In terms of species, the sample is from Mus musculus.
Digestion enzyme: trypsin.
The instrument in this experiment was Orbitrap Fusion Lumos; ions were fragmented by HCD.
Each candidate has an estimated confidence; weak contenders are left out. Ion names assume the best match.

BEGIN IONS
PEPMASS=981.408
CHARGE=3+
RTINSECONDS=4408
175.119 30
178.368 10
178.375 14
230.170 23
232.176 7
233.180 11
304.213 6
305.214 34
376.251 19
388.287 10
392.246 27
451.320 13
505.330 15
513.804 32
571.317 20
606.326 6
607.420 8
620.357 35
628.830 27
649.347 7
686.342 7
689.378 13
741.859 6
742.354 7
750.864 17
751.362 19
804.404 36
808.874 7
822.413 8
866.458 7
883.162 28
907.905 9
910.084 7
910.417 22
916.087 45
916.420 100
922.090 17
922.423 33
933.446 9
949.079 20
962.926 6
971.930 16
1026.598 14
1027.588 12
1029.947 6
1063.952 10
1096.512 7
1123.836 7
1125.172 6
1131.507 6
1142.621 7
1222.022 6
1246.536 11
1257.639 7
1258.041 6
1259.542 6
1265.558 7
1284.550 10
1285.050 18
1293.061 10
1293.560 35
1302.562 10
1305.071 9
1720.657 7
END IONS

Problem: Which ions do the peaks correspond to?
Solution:
ion	m/z
y1 +R	175.119
y2 +K[TMTpro]	607.420
y2++	304.213
y5 +YQQ	1026.598
y5++	513.804
y6++ +D	571.317
y7++ +D	628.830
y8++ +D	686.342
y9++ +E	750.864
b1 +[TMTpro]-S	392.246
b2 +L	505.330
b3 +D	620.357
y9-H2O++	741.859
y9-NH3++	742.354
y13-H3PO4++	971.930
b4-H3PO4	689.378
b5-H3PO4	804.404
b6-H3PO4	933.446
tag ion	305.214
y9++ iso1	751.362

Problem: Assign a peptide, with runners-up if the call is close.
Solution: [TMTpro]-SLDS[Phospho]DES[Phospho]EDEDDDYQQK[TMTpro]R
P(correct): 0.99

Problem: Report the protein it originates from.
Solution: 28 kDa heat- and acid-stable phosphoprotein (Pdap1, Q3UHX2), residues 57 to 74.